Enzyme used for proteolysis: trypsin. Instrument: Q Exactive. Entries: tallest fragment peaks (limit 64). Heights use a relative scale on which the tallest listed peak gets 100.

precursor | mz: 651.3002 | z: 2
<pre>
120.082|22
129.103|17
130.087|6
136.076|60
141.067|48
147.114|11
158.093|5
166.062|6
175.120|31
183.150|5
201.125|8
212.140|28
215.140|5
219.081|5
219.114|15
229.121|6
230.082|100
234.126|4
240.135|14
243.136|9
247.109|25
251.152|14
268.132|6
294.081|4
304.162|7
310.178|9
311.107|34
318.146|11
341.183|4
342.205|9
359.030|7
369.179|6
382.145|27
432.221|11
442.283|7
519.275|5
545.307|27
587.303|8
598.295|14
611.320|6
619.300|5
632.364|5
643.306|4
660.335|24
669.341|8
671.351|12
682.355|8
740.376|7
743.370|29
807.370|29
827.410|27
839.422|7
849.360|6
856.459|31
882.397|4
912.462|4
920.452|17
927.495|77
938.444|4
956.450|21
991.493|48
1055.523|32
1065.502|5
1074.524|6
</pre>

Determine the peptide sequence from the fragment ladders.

Precursor: m/z 651.3002; charge: 2+; neutral mass: 1300.586 Da.

From a start of water plus a proton (19.018), the y ions read from the C-terminal end:
y1 175.120: +156.102 = R
y2 304.162: +129.042 = E
y3 432.221: +128.059 = Q
y4 545.307: +113.086 = L/I
y5 660.335: +115.028 = D
y6 807.370: +147.035 = M(+15.99)
y7 920.452: +113.082 = L/I
y8 991.493: +71.041 = A
Between the last y ion and the whole peptide (MH+): 310.10 = possibly M(+15.99) + Y

b ladder, starting at 1.007 for a proton, read from the N-terminus:
b2 311.107: +310.100 = possibly M(+15.99) + Y
b3 382.145: +71.038 = A

These steps get as far as <gap 310.100>ALM[+15.9949]DLQER, leaving the gaps open. I and L are not distinguished.

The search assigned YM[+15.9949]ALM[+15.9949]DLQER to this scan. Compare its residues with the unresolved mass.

Gap 310.100 -> YM[+15.9949] (310.099)
The whole peptide comes to 1300.579 Da, against 1300.586 measured.

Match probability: 99%
Peaks accounted for: Imm-Y (136.08), y1-NH3 (158.09), y1 (175.12), b2-CH4SO (247.11), y2 (304.16), b2 (311.11), b3-CH4SO (318.15), b3 (382.15), y3 (432.22), y4 (545.31), precursor-CH4SO²⁺ (619.30), y5-NH3 (643.31), y5 (660.34), y6-CH4SO (743.37), y6 (807.37), y7-CH4SO (856.46), y7 (920.45), y8-CH4SO (927.50), y8 (991.49), y9-CH4SO (1074.52)